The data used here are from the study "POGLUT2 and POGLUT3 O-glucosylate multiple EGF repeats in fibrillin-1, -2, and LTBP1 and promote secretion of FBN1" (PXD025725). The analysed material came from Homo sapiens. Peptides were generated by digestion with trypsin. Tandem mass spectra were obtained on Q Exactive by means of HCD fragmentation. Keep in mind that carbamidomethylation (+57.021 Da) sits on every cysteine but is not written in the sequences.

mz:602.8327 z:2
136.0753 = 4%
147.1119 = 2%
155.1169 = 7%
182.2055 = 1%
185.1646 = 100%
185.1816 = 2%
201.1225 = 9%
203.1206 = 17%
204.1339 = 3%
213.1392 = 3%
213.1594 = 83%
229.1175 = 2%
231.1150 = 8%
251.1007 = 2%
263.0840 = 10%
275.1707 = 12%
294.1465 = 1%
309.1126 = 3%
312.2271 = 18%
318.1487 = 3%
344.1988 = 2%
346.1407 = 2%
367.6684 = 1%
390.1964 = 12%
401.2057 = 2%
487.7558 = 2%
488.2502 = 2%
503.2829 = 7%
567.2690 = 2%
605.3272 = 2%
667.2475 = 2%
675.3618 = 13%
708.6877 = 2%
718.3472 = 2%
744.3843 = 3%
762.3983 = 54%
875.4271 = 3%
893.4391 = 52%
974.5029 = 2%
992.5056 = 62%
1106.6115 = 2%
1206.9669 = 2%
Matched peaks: 147.1119 y1 +K | 204.1339 y2 +G | 275.1707 y3 +A | 390.1964 y4 +D | 503.2829 y5 +L | 675.3618 y7 +AT | 762.3983 y8 +S | 893.4391 y9 +M | 992.5056 y10 +V | 213.1594 b2 +VI | 312.2271 b3 +V | 744.3843 y8-18 | 875.4271 y9-18 | 974.5029 y10-18 | 487.7558 y10-18(2+) | 185.1646 a2 | 201.1225 int LD-28 | 203.1206 int VM-28 | 229.1175 int LD | 231.1150 int VM | 318.1487 int VMS | 344.1988 int IVM
Candidates, best first:
  VIVMSATLDAGK (prob. 99%)
Elemental formula: C52H93N13O17S; Monoisotopic mass: 1203.6533 Da; Mass error: -2.0 ppm; Backbone bonds with an ion: 9 of 11; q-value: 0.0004; Source protein: ATP-dependent RNA helicase DHX15 (DHX15, O43143); Species: Homo sapiens; Order not shown by the fragments: V1-I2, A6-T7